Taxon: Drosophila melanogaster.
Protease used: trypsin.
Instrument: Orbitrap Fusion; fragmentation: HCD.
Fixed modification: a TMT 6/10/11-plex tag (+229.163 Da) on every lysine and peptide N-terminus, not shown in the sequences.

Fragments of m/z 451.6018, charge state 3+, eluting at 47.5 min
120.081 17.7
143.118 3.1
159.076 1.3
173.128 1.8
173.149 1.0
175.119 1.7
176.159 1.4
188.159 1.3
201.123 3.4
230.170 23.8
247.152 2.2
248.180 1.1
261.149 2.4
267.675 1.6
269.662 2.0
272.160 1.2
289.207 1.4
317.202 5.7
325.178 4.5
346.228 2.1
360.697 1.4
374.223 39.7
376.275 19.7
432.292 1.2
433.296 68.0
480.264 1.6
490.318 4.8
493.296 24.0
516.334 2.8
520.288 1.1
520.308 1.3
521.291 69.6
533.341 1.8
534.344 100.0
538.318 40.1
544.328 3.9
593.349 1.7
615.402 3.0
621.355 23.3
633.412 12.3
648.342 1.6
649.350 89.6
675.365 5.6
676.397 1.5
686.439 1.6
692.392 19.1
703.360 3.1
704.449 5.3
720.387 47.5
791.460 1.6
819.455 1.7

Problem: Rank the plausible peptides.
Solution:
1) SGFQAVTGK, 99%

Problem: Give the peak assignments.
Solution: imm F (120.081) | internal TG (159.076) | internal VT-CO (173.128) | internal VT (201.123) | cleaved tag (230.170) | y3(2+) (267.675) | internal AVT (272.160) | a1 (289.207) | b1 (317.202) | a2 (346.228) | b2 (374.223) | y1 (376.275) | y2 (433.296) | a3 (493.296) | y3-H2O (516.334) | b3 (521.291) | y3 (534.344) | y4-H2O (615.402) | a4 (621.355) | y4 (633.412) | b4 (649.350) | y5-H2O (686.439) | a5 (692.392) | b5-NH3 (703.360) | y5 (704.449) | b5 (720.387) | a6 (791.460) | b6 (819.455)

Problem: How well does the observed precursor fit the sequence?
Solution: Computed m/z 451.6028, giving -2.2 ppm error.

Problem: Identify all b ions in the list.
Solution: b1, b2, b3, b4, b5 and b6.

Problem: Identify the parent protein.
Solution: Eukaryotic translation initiation factor 2 subunit 2 (eIF2beta, P41375), residues 295 to 303.